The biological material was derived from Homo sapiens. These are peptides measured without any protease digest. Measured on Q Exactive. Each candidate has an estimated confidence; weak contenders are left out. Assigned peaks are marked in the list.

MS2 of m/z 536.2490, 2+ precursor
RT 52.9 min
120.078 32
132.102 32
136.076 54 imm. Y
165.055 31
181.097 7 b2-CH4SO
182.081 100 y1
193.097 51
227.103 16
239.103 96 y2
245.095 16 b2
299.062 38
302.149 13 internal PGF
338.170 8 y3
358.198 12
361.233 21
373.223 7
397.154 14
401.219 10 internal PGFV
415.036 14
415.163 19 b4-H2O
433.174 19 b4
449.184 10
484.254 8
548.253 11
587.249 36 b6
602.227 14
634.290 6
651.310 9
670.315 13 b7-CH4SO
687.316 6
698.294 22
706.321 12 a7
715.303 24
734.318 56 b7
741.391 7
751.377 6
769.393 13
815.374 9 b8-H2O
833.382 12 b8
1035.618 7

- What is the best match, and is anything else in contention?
  M[Oxidation]PSTPGFVGY
Conf.: 0.99

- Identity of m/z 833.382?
  The ion b8 accounts for m/z 833.382: the first 8 residues (MPSTPGFV), charge 1+.

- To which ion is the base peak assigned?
  Ion y1 is the peak at m/z 182.081: the last residue (Y), charge 1+.

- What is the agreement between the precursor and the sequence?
  Computed m/z 536.2444, giving +8.5 ppm error.

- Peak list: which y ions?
  y1, y2 and y3.